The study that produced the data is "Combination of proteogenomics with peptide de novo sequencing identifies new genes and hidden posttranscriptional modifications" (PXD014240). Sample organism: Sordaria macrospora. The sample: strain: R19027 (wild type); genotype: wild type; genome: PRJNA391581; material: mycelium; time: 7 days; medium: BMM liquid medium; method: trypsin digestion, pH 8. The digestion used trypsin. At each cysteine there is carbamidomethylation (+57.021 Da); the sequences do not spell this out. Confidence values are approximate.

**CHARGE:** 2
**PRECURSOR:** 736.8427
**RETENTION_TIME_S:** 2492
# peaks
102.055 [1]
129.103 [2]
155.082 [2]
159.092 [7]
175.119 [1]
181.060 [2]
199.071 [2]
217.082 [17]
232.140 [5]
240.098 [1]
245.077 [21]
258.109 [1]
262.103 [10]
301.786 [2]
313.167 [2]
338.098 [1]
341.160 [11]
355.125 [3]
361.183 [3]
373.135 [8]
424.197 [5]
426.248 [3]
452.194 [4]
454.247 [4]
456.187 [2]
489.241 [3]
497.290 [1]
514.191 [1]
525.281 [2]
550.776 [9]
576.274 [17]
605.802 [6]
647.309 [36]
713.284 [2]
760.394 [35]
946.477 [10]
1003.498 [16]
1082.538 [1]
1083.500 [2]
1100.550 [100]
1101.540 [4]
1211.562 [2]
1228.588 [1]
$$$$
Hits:
1) DEQPGWLASQEGR 0.99
Molecular formula: C62H93N19O23 | Calculated mass: 1471.6692 Da | Mass error: +1.1 ppm | Organism: Sordaria macrospora | Measured neutral mass: 1471.671 Da
Matched peaks:
- 102.055: imm(E)
- 155.082: internal-PG
- 159.092: imm(W)
- 175.119: y1
- 217.082: a2
- 232.140: y2
- 240.098: internal-EQ-H2O
- 245.077: b2
- 258.109: internal-EQ
- 341.160: internal-PGW
- 355.125: b3-H2O
- 361.183: y3
- 373.135: b3
- 454.247: internal-PGWL
- 489.241: y4
- 525.281: internal-PGWLA
- 550.776: y10^2
- 576.274: y5
- 605.802: y11-H2O^2
- 647.309: y6
- 713.284: b6
- 760.394: y7
- 946.477: y8
- 1003.498: y9
- 1082.538: y10-H2O
- 1100.550: y10